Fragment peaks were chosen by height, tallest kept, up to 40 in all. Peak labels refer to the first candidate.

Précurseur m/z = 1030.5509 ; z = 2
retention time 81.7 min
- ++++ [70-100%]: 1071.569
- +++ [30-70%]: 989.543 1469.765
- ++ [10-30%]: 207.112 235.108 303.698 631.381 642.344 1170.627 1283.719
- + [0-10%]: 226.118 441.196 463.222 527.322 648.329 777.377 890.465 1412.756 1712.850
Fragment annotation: 631.38 (y6) | 1071.57 (y10) | 1170.63 (y11 +V) | 1283.72 (y12 +L) | 1412.76 (y13 +E) | 1469.77 (y14 +G) | 235.11 (b2 +SF) | 463.22 (b4 +ID) | 648.33 (b6 +KG) | 777.38 (b7 +E) | 890.47 (b8 +L) | 989.54 (b9 +V) | 207.11 (a2) | 441.20 (int. VPDE)
Putative peptide: SFIDKGELVPDEVTNGIVK (prob. 90%)
Mods: none
Theoretical neutral mass: 2059.0837 Da
Source protein: Adenylate kinase (adk, Q8DS33)
Organism: Streptococcus mutans
Precursor neutral mass: 2059.087 Da

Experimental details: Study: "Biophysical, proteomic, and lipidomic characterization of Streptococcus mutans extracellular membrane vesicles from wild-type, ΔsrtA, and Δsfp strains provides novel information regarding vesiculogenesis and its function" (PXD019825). Taxon: Streptococcus mutans serotype C. Recorded for this sample: material: cytoplasmic membrane; medium: Terleckyj defined medium; genotype: srtA deletion. Cleaved with trypsin. Mass spectrometer used: Q Exactive HF.